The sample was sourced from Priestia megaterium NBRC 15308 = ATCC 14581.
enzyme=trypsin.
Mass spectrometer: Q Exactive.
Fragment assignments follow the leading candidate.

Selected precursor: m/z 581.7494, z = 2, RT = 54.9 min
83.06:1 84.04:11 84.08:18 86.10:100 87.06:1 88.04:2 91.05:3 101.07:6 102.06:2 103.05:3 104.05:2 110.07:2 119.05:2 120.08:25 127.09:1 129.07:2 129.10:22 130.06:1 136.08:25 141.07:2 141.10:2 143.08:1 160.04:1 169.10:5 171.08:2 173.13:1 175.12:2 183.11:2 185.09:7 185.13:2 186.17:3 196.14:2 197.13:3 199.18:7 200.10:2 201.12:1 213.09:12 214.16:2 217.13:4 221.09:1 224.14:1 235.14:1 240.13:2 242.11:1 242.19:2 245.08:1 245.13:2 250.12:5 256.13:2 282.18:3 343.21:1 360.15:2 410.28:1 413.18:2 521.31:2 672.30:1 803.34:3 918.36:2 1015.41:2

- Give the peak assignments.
  250.12	y2
413.18	y3
672.30	y6
803.34	y7
918.36	y8
1015.41	y9
245.13	b2
360.15	b3
129.10	y1-18
217.13	a2
84.08	imm(K-17)
88.04	imm(D)
104.05	imm(M)
120.08	imm(F)
136.08	imm(Y)

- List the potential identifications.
  FPDMSTAYCK
Match confidence: 99%

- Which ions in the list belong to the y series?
  y2, y3, y6, y7, y8 and y9.